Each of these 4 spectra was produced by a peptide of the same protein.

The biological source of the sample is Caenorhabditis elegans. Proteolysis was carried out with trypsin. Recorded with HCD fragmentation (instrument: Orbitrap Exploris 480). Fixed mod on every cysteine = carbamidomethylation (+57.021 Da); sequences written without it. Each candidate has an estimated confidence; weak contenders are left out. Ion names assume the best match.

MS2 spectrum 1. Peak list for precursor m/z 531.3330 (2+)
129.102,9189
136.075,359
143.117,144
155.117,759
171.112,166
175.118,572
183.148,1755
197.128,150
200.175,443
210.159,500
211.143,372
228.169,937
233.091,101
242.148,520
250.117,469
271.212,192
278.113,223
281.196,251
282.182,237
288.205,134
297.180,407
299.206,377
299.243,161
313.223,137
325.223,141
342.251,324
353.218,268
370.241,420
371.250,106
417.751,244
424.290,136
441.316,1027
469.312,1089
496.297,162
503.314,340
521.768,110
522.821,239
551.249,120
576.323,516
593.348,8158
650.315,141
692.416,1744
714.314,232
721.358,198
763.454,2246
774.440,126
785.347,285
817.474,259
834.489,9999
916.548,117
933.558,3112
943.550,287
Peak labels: y1 at 175.118, y2 at 288.205, y4 at 496.297, y5 at 593.348, y5^2 at 297.180, y6 at 692.416, y7 at 763.454, y8 at 834.489, y8^2 at 417.751, y9 at 933.558, b2 at 228.169, b3 at 299.206, b4 at 370.241, b5 at 469.312, y5-NH3 at 576.323, b2-H2O at 210.159, b2-NH3 at 211.143, b3-H2O at 281.196, b3-NH3 at 282.182, b4-NH3 at 353.218, a2 at 200.175, a3 at 271.212, a5 at 441.316, parent-NH3^2 at 522.821, VA-CO internal at 143.117, VA internal at 171.112, VP internal at 197.128, VAA internal at 242.148
Matches:
* KVAAVPAHIR - confident

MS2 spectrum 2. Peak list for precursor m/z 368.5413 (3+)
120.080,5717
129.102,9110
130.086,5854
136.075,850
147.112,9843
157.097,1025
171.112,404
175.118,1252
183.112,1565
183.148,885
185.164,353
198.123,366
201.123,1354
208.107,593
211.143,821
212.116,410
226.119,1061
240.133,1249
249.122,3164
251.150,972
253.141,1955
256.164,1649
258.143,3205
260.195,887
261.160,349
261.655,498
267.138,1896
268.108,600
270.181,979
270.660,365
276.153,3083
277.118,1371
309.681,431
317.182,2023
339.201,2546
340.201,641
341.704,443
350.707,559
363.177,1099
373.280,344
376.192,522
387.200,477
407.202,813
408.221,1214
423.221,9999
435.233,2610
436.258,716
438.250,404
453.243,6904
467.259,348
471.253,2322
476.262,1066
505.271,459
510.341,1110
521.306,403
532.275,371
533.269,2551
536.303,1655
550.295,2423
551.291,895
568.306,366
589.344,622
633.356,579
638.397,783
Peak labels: y1 at 147.112, y2 at 276.153, y3 at 423.221, y3^2 at 212.116, y4 at 536.303, y5 at 633.356, y5^2 at 317.182, y7^2 at 438.250, b4 at 471.253, b5 at 568.306, y1-H2O at 129.102, y1-NH3 at 130.086, y2-H2O at 258.143, b3-H2O at 339.201, b4-H2O at 453.243, b5-H2O at 550.295, a2 at 201.123, PL-CO internal at 183.148, PL internal at 211.143, FE-CO internal at 249.122, LF internal at 261.160, FE internal at 277.118, F immonium at 120.080
Matches:
* EVKNPLFEK - confident

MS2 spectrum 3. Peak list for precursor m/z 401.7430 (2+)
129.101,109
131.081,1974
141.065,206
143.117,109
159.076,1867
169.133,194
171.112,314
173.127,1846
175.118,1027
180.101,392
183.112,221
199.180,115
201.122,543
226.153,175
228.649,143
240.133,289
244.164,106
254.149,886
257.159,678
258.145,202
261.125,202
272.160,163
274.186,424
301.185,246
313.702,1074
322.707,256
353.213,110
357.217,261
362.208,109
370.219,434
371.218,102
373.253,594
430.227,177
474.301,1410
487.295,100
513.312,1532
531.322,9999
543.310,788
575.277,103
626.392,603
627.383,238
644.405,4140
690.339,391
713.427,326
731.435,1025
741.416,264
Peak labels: y1 at 175.118, y2 at 274.186, y3 at 373.253, y4 at 474.301, y5 at 531.322, y6 at 644.405, y6^2 at 322.707, y7 at 731.435, b2 at 159.076, b3 at 272.160, b5 at 430.227, y2-NH3 at 257.159, y4-H2O^2 at 228.649, y5-H2O at 513.312, y6-H2O at 626.392, y6-NH3 at 627.383, y6-H2O^2 at 313.702, y7-H2O at 713.427, y7-H2O^2 at 357.217, b2-H2O at 141.065, b3-H2O at 254.149, a2 at 131.081, a3 at 244.164, LG-CO internal at 143.117, LG internal at 171.112, SL-CO internal at 173.127, SL-H2O internal at 183.112, SL internal at 201.122, SLG-H2O internal at 240.133, SLG internal at 258.145
Matches:
* ASLGTVVR - confident

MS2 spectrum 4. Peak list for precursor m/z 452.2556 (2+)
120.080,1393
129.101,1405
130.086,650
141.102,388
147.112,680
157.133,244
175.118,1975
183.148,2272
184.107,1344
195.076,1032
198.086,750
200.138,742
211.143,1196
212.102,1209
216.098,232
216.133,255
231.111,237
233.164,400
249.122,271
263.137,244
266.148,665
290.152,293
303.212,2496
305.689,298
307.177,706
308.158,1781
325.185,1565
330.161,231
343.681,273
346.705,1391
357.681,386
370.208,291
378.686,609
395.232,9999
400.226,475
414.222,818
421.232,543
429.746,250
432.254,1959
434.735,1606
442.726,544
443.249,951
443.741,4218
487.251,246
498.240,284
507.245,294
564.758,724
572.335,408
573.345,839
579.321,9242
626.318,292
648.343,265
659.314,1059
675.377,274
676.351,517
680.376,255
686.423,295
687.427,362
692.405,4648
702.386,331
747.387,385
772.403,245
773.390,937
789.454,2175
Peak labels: y1 at 175.118, y2 at 303.212, y3 at 432.254, y4 at 579.321, y5 at 692.405, y5^2 at 346.705, y6 at 789.454, y6^2 at 395.232, b2 at 212.102, b3 at 325.185, y5-NH3 at 675.377, b2-NH3 at 195.076, b3-H2O at 307.177, b3-NH3 at 308.158, a2 at 184.107, parent-H2O^2 at 443.249, parent-NH3^2 at 443.741, PL-CO internal at 183.148, PL internal at 211.143, PLFE internal at 487.251, F immonium at 120.080
Matches:
* NPLFEKR - confident

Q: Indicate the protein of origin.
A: Large ribosomal subunit protein eL8 (rpl-7A, Q966C6).

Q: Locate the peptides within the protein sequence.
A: KVAAVPAHIR (10-19), EVKNPLFEK (27-35), NPLFEKR (30-36), ASLGTVVR (189-196).

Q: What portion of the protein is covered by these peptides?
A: 11% (28 of 265 residues).